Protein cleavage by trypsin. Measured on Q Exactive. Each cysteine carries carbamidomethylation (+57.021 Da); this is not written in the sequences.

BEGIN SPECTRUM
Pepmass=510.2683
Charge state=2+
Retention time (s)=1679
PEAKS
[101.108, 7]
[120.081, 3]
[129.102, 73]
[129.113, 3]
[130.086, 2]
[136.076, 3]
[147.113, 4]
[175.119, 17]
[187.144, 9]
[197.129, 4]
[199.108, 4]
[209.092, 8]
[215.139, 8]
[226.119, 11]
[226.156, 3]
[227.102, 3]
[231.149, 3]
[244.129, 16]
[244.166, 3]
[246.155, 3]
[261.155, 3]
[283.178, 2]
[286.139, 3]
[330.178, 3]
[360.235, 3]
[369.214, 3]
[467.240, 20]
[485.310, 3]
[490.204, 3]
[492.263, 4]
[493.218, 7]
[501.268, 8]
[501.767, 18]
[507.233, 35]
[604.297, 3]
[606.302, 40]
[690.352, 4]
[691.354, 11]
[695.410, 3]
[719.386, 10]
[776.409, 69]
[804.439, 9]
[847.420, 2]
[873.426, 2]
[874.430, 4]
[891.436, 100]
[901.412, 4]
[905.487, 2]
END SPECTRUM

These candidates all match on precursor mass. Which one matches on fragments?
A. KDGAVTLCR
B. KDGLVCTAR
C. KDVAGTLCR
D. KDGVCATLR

B; KDGLVCTAR. Matched b and y ion counts: 5 for A, 8 for B, 5 for C and 5 for D.

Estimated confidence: 0.99
Ions assigned: 891.44 y8, 776.41 y7, 606.30 y5, 507.23 y4, 175.12 y1, 244.13 b2, 226.12 b2-H2O, 719.39 y6, 501.27 prec-H2O^2+, 101.11 a1, 199.11 b4-NH3^2+, 227.10 b2-NH3, 129.11 imm. R, 490.20 y4-NH3, 330.18 y3-NH3, 286.14 DGL internal, 246.16 y2, 873.43 y8-H2O